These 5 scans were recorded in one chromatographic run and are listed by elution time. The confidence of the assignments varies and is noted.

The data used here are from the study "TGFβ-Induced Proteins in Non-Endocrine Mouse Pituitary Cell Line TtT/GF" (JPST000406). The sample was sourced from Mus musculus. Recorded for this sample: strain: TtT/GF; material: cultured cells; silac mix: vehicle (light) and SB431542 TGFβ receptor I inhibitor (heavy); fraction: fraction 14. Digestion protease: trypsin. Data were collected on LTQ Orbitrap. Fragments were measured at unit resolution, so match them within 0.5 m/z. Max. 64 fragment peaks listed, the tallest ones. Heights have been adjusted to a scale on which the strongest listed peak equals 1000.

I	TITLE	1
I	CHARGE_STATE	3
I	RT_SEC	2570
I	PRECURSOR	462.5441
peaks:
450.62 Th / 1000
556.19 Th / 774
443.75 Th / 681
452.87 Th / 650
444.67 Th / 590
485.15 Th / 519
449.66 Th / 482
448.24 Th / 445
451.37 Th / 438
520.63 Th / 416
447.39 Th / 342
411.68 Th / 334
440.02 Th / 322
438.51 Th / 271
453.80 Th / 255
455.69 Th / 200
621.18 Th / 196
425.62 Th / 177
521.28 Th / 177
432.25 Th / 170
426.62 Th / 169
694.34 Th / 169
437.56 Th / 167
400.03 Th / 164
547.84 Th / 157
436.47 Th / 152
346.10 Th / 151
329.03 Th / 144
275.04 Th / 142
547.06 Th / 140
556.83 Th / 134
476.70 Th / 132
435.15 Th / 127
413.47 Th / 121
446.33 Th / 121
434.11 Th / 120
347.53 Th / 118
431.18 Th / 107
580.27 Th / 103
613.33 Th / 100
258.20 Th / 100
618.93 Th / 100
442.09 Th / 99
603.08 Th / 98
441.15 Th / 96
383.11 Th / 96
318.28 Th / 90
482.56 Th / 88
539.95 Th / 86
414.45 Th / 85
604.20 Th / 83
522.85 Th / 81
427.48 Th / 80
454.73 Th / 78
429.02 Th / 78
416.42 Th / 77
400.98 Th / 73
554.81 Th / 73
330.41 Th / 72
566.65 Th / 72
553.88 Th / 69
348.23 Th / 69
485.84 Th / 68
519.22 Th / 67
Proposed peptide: C(+57.02)NAAFGANDFHR(+6.02), near certain
Modifications: carbamidomethylation on C1 and a heavy SILAC label on R12
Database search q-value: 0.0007
Organism: Mus musculus
Order not shown by the fragments: D9-F10, H11-R12
Peaks accounted for: 275.04 b2 | 318.28 y2 | 346.10 b3 | 383.11 y6²⁺ | 411.68 y7²⁺ | 485.15 y8²⁺ | 520.63 y9²⁺ | 556.19 y10²⁺ | 580.27 y4 | 613.33 y11²⁺ | 621.18 b6 | 694.34 y5

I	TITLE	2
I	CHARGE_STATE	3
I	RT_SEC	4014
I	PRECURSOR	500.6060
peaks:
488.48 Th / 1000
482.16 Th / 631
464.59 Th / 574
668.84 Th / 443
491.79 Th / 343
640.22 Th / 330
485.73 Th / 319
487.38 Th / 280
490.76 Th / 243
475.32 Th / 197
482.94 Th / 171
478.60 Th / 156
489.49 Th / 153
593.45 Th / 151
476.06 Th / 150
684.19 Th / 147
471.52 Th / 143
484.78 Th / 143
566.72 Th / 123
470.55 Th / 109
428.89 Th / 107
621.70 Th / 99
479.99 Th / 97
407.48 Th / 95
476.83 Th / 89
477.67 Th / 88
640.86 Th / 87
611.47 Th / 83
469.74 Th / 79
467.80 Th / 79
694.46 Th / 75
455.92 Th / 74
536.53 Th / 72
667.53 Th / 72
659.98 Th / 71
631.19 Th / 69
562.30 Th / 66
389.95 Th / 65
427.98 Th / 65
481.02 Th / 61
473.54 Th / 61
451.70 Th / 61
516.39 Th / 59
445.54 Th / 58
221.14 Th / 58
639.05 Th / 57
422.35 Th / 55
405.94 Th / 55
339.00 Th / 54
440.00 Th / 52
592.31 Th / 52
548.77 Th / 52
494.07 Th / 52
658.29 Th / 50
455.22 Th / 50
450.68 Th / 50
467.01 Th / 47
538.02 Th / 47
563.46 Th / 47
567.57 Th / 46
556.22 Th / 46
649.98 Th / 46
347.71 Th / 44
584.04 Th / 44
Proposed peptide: YGFTHLSTGELLR(+6.02), near certain
Modifications: a heavy SILAC label on R13
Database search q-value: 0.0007
Organism: Mus musculus
Order not shown by the fragments: T4-S7, G9-E10, L11-R13
Peaks accounted for: 221.14 b2 | 407.48 y3 | 566.72 y10²⁺ | 593.45 y5 | 640.22 y11²⁺ | 668.84 y12²⁺ | 694.46 y6

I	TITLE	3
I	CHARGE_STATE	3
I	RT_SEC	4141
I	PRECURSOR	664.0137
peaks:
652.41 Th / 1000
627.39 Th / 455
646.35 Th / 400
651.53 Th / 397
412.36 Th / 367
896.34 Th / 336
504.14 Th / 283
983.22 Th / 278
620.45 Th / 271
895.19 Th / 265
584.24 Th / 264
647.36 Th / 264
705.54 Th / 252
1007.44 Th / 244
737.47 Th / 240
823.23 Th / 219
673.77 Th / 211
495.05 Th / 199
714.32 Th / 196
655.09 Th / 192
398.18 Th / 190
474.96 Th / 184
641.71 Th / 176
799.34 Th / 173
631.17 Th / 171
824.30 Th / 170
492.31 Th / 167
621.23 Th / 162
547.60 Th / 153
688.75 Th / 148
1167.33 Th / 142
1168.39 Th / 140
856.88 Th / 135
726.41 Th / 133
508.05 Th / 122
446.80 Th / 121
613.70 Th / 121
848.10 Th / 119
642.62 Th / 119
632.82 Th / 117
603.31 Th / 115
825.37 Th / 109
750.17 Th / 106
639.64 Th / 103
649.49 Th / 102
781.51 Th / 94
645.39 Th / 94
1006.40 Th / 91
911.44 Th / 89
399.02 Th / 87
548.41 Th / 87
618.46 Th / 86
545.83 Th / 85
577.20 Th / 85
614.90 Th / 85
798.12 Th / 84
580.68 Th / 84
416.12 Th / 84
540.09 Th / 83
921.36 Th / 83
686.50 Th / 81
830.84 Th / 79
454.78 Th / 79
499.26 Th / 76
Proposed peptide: no peptide assigned

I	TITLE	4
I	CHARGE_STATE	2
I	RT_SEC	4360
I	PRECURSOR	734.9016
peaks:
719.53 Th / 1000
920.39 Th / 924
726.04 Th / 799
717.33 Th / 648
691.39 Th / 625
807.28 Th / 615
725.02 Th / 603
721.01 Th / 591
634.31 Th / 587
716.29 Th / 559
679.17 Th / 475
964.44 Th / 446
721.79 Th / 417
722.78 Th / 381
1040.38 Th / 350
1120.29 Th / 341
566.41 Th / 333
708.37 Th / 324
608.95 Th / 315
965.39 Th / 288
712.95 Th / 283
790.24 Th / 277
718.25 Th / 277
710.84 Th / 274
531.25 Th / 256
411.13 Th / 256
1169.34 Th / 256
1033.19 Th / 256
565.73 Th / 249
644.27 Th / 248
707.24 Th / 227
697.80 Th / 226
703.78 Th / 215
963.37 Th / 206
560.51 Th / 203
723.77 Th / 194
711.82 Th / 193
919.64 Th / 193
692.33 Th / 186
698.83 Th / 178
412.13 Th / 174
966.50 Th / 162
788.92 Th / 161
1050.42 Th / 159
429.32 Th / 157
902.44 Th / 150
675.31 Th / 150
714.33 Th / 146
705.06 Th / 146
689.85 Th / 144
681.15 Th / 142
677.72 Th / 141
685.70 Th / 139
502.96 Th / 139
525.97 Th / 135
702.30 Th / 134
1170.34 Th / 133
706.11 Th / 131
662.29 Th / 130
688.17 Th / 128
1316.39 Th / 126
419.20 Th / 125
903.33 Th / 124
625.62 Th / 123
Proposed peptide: SNFSILQLHEFK(+6.02), near certain
Modifications: a heavy SILAC label on K12
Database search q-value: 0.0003
Organism: Mus musculus
Order not shown by the fragments: F3-I5, L8-H9
Peaks accounted for: 411.13 y3-H2O | 634.31 y10²⁺ | 644.27 b6-H2O | 662.29 b6 | 679.17 y5 | 691.39 y11²⁺ | 726.04 precursor-H2O²⁺ | 790.24 b7 | 807.28 y6 | 920.39 y7 | 1040.38 b9 | 1169.34 b10 | 1170.34 b10 isotope | 1316.39 b11

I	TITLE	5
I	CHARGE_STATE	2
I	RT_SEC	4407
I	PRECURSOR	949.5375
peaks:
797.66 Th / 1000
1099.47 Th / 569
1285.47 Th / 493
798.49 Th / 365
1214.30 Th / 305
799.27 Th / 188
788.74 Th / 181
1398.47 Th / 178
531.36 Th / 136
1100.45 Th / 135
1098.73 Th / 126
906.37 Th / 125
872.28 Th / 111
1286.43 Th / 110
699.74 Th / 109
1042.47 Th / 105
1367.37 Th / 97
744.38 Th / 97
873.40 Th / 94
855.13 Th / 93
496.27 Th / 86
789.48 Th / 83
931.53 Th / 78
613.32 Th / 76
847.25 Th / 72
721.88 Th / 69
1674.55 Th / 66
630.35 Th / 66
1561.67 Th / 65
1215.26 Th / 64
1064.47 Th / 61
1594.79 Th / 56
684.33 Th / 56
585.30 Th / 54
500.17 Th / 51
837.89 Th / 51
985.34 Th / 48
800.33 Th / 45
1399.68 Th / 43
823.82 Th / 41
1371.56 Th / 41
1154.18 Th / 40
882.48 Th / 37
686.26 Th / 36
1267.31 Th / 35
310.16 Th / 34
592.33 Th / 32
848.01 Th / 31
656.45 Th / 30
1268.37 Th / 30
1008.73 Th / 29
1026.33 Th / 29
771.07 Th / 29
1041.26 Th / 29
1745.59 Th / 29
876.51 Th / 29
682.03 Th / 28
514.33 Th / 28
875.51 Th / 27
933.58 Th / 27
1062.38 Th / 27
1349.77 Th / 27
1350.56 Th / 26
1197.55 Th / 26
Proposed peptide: FGVPVIADGGIQNVGHIAK(+6.02), near certain
Modifications: a heavy SILAC label on K19
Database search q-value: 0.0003
Organism: Mus musculus
Order not shown by the fragments: F1-G2, P4-V5, G15-H16
Peaks accounted for: 500.17 b5 | 531.36 y5 | 585.30 a6 | 630.35 y6 | 656.45 a7 | 684.33 b7 | 699.74 y14²⁺ | 744.38 y7 | 788.74 y16-H2O²⁺ | 797.66 y16²⁺ | 847.25 y17²⁺ | 855.13 y8-NH3 | 872.28 y8 | 985.34 y9 | 1026.33 b11 | 1042.47 y10 | 1099.47 y11 | 1100.45 y11 isotope | 1197.55 y12-NH3 | 1214.30 y12 | 1215.26 y12 isotope | 1285.47 y13 | 1286.43 y13 isotope | 1349.77 b14-H2O | 1367.37 b14 | 1398.47 y14 | 1561.67 b16 | 1594.79 y16 | 1674.55 b17 | 1745.59 b18